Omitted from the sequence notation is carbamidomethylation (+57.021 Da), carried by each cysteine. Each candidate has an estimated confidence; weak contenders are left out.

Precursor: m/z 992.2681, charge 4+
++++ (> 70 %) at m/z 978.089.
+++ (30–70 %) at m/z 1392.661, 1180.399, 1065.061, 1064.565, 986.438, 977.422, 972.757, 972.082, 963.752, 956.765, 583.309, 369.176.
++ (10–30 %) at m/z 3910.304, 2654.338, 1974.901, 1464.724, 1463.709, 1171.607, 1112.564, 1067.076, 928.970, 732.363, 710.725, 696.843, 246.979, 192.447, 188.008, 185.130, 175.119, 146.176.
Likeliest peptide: ALGQSWLEVQLATGGLVDPAQGVLVAPEPACHQGLLDR
Probability: 0.60
Other candidates: none in contention
Neutral mass: 3965.043 Da
Marked peaks: 175.12 y1, 185.13 b2, 696.84 y12++, 732.36 y13++, 1064.57 y20++, 1065.06 y20++ iso1, 1112.56 b10, 1171.61 y22++, 1392.66 y12, 1463.71 y13, 1464.72 y13 iso1

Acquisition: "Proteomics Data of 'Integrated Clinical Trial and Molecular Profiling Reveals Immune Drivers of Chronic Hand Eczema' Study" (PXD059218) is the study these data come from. The biological material was derived from Homo sapiens. This study profiled chronic hand eczema patients and ran a placebo-controlled trial of dupilumab over 16 weeks. Shotgun proteomics was done on lesional skin biopsies at baseline and week 16, and on serum from patients and healthy donors. Sample details: material: skin. The proteins had been digested by trypsin. MS2 spectra: HCD, acquired on Orbitrap Exploris 480.